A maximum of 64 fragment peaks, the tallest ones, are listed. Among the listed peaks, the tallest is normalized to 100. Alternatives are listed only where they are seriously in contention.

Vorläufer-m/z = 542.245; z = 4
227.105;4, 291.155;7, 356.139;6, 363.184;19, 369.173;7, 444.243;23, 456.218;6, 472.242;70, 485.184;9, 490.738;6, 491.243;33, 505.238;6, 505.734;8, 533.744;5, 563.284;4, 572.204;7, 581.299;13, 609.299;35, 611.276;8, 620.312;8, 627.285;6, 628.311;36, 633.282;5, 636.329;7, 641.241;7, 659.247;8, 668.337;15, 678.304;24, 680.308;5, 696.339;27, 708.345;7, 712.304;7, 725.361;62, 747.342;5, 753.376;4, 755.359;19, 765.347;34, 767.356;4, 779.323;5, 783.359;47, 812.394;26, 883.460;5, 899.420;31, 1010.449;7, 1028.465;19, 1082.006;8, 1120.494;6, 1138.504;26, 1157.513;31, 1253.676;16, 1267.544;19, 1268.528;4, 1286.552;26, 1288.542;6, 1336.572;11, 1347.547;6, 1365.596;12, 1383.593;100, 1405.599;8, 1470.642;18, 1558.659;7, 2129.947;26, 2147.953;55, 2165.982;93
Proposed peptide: RVSEHSSPEEESSPHQRTS
Reliability: near certain, 99%
Modified residues: none
Chemical formula: C86H136N30O36
Monoisotopic mass: 2164.9734 Da
Matched intensity: 75%
Cleavages seen: 12 of 18
Observed mass: 2164.951 Da
Order not fixed by the main ion series: R1-E4, Q16-S19
Labelled peaks: [(491.243, "y4"), (628.311, "y5"), (725.361, "y6"), (363.184, "y6^2+"), (812.394, "y7"), (899.420, "y8"), (1028.465, "y9"), (1157.513, "y10"), (1286.552, "y11"), (1383.593, "y12"), (1470.642, "y13"), (779.323, "y14^2+"), (472.242, "b4"), (609.299, "b5"), (696.339, "b6"), (783.359, "b7"), (505.238, "b9^2+"), (1138.504, "b10"), (1267.544, "b11"), (611.276, "y5-17"), (708.345, "y6-17"), (1010.449, "y9-18"), (505.734, "y9-18^2+"), (1268.528, "y11-18"), (1365.596, "y12-18"), (765.347, "b7-18"), (1120.494, "b10-18"), (1336.572, "b12-18"), (712.304, "b13-18^2+"), (668.337, "a6"), (2165.982, "precursor"), (227.105, "internal-PE"), (356.139, "internal-PEE"), (485.184, "internal-PEEE"), (620.312, "internal-PHQRT"), (659.247, "internal-PEEESS")]

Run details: The sample was sourced from Rattus norvegicus. Fast-scan cyclic voltammetry at carbon microelectrodes was used to co-detect dopamine and met-enkephalin release in rat striatal slices under electrical stimulation of varying parameters. Peptides released from slices were captured on C18 microbeads and analysed by mass spectrometry to validate the enkephalin signals. Sample conditions: material: striatal slice releasate; extract: C18 microbead capture. The workflow contained no protease digestion step. Recorded on timsTOF Pro 2.